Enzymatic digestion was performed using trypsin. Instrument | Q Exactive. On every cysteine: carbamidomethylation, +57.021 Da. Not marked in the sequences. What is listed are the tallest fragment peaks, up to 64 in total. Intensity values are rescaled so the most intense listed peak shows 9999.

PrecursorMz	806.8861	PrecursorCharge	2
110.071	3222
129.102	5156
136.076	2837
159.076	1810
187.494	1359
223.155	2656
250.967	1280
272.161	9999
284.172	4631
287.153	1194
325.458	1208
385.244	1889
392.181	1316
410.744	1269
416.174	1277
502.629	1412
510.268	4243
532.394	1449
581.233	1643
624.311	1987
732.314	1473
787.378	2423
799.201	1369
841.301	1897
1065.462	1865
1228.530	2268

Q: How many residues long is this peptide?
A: Its length is 13 residues.

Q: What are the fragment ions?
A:
mz,ion
284.17,y2+ +HK
510.27,y4+ +PE
624.31,y5+ +N
787.38,y6+ +Y
1065.46,y8+ +DY
1228.53,y9+ +Y
159.08,b2+ +SA
272.16,b3+ +I
385.24,b4+ +L
129.10,y1-H2O+
392.18,LYD internal
110.07,immonium H
136.08,immonium Y

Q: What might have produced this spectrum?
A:
1. SAILYDYYNPEHK (prob. 99%)

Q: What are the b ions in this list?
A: b2, b3 and b4.

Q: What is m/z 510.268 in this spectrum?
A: m/z 510.268 corresponds to y4+, i.e. the last 4 residues (PEHK), charge 1+.